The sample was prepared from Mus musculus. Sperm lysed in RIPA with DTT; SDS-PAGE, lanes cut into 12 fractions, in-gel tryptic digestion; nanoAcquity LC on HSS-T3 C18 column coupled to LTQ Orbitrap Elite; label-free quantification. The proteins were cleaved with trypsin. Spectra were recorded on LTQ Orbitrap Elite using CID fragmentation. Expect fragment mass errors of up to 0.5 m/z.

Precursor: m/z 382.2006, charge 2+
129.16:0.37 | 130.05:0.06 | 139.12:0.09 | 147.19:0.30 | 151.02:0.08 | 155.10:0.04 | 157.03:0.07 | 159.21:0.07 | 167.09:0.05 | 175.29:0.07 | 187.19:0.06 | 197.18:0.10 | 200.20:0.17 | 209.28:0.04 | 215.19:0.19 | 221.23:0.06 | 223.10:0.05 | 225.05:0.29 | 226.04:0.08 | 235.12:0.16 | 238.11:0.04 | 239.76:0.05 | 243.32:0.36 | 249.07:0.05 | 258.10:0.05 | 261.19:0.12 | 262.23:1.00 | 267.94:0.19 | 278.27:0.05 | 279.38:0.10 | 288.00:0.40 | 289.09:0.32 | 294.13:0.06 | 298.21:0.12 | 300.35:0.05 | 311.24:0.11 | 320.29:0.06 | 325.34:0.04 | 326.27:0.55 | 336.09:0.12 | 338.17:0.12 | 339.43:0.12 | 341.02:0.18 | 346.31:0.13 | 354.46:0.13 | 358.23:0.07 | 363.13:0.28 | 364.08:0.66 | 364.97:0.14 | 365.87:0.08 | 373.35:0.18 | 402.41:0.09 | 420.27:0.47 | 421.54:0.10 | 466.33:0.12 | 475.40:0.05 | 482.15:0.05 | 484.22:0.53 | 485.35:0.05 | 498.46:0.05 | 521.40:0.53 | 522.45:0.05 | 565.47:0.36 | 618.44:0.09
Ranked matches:
1) ELTGTSR (almost certain, 98%)
Chemical formula: C30H54N10O13; Precursor mass error: -0.7 ppm; Bonds covered: 5 of 6; Source protein: Sperm equatorial segment protein 1 (Spesp1, Q9D5A0); Protein positions: 190-196; Order taken from the database: E1-L2
Explained peaks: 175.29 (y1 +R); 262.23 (y2 +S); 363.13 (y3 +T); 420.27 (y4 +G); 521.40 (y5 +T); 261.19 (y5^2+); 243.32 (b2 +EL); 346.31 (y3-17); 225.05 (b2-18); 326.27 (b3-18); 484.22 (b5-18); 215.19 (a2); 373.35 (p-18^2+); 485.35 (b5-18 iso1); 522.45 (y5 iso1)